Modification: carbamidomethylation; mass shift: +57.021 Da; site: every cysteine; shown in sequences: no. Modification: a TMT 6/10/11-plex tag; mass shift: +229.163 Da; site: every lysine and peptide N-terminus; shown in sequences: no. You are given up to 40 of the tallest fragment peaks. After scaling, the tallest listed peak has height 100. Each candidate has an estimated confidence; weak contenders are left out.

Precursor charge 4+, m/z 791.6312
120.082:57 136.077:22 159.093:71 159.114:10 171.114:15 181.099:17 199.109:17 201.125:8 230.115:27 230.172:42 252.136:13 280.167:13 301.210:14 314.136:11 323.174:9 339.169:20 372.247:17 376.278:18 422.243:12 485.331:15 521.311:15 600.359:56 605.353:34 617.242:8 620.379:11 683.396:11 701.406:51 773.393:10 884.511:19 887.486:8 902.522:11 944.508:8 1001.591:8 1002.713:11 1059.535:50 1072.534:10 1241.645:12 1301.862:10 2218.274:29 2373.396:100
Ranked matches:
  AALDTWGDISFNYTPTDTSDFAPTASVA (prob. 0.90)
Modifications: only the fixed ones
Intensity explained: 57%
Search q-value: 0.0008
Measured neutral mass: 3162.496 Da
Stretches of unproven order: I9-A28
Peaks accounted for: immonium F at 120.082, immonium Y at 136.077, immonium W at 159.093, y2-H2O at 171.114, int. TP-H2O at 181.099, int. TP at 199.109, int. IS at 201.125, cleaved tag at 230.172, b1 at 301.210, int. PTD at 314.136, b2 at 372.247, b3 at 485.331, b4 at 600.359, int. PTDTSD at 617.242, b5-H2O at 683.396, b5 at 701.406, b6 at 887.486, b7 at 944.508, b8 at 1059.535, b10-H2O at 1241.645

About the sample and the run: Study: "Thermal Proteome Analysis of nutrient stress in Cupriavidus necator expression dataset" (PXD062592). Species sampled: Cupriavidus necator H16. Conditions of this sample: strain: H16; material: cells. The protease here was trypsin. The spectra were recorded on Q Exactive. Where isotope peaks gave a fragment's charge, it was converted to its singly charged m/z.